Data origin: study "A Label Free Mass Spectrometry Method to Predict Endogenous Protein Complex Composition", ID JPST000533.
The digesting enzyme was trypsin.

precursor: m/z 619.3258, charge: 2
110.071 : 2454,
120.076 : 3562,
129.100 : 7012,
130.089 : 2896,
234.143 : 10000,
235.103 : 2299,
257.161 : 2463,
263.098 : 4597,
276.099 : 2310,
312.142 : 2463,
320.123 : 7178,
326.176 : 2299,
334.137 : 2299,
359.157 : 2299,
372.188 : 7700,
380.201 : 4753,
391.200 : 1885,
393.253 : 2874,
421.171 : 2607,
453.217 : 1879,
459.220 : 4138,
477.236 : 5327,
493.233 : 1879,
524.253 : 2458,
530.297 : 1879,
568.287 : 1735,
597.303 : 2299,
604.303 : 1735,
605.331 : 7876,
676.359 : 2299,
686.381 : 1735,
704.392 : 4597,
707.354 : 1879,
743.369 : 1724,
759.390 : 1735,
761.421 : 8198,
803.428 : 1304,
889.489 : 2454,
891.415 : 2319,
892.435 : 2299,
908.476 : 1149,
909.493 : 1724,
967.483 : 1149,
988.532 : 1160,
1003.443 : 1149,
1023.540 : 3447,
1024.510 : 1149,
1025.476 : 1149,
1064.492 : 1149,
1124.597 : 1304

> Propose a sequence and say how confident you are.
- LTDFGVKGADSK (0.99)

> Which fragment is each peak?
234.143 y2
605.331 y6
704.392 y7
908.476 y9
477.236 b4
761.421 b7
889.489 b9
686.381 y7-18
459.220 b4-18
257.161 int. KGA
320.123 int. DFG
372.188 int. KGAD
421.171 int. TDFG

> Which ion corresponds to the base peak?
The signal at m/z 234.143 corresponds to y2, namely the last 2 residues (SK), charge 1+.